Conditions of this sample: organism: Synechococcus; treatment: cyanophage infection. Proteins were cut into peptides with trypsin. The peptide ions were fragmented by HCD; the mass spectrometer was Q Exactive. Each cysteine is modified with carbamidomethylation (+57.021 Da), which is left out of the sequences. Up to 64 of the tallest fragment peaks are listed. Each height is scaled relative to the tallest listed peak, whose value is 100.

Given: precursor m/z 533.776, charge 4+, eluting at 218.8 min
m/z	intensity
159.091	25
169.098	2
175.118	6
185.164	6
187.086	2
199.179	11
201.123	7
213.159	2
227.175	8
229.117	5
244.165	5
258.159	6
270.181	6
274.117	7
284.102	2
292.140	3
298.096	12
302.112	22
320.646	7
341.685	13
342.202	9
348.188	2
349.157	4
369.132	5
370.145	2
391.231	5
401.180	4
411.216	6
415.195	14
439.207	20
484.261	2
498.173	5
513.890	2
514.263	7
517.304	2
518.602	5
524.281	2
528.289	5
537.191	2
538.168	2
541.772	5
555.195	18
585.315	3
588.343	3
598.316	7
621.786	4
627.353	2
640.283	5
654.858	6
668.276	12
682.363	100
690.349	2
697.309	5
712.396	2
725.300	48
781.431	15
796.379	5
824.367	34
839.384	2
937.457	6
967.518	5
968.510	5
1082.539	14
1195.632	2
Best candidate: CHAEGIGVIIDWVPGHFPK
Assignment confidence: 0.40
Close rivals: CHAEGLGVIIDWVPGHFPK [0.25]; CHAEGIGVILDWVPGHFPK [0.25]
I/L variants: identical fragment masses.
What each peak is, taking the likeliest candidate:
682.36 y6
725.30 b7
824.37 b8
159.09 Imm-W
302.11 DW internal
439.21 PGHF internal
555.20 b5
781.43 y7
415.20 IDW internal
1082.54 y9
341.69 y6(2+)
298.10 b2
668.28 b6
199.18 II-CO internal
342.20 IID internal
227.18 II internal
598.32 y10(2+)
274.12 DW-CO internal
201.12 ID-CO internal
514.26 IDWV internal
937.46 b9
654.86 y11(2+)
270.18 IGV internal
185.16 VI-CO internal
541.77 y9(2+)
967.52 y8
244.17 y2
528.29 y4
796.38 a8
498.17 b4
369.13 b3
391.23 y3
697.31 a7
229.12 ID internal
640.28 a6
401.18 DWV internal
292.14 PGH internal
585.32 y5
484.26 y8(2+)
1195.63 y10
213.16 VI internal
537.19 b5-H2O